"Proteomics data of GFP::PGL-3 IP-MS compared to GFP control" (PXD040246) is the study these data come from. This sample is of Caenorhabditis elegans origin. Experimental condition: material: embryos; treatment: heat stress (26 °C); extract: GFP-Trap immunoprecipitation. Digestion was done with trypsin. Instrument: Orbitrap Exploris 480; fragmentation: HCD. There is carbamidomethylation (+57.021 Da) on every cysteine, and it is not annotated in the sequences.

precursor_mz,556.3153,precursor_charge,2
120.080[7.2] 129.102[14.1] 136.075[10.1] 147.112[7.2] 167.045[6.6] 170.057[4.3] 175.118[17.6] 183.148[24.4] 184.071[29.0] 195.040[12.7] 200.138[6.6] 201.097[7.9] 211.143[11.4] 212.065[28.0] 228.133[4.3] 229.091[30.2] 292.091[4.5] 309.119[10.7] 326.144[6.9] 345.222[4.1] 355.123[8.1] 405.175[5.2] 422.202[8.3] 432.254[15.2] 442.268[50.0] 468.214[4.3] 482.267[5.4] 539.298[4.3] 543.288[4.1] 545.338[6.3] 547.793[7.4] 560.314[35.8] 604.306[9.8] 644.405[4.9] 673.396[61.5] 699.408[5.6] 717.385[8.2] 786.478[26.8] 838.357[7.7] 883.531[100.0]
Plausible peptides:
1. NNPLLQSGIR	0.99
Modified residues: none; Monoisotopic mass: 1110.6146 Da; Mass error: +1.3 ppm; Matched intensity: 72%; Bonds covered: 7 of 9; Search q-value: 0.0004; Source protein: Egalitarian protein homolog (egal-1, Q17902); Organism: Caenorhabditis elegans; Observed mass: 1110.616 Da
Annotated peaks: 175.118 [y(1)]; 183.148 [internal PL-CO]; 201.097 [a(2)]; 211.143 [internal PL]; 212.065 [b(2)-NH3]; 229.091 [b(2)]; 309.119 [b(3)-NH3]; 326.144 [b(3)]; 345.222 [y(3)]; 422.202 [b(4)-NH3]; 432.254 [y(4)]; 442.268 [y(8)^2]; 543.288 [y(5)-NH3]; 547.793 [precursor-NH3^2]; 560.314 [y(5)]; 673.396 [y(6)]; 786.478 [y(7)]; 883.531 [y(8)]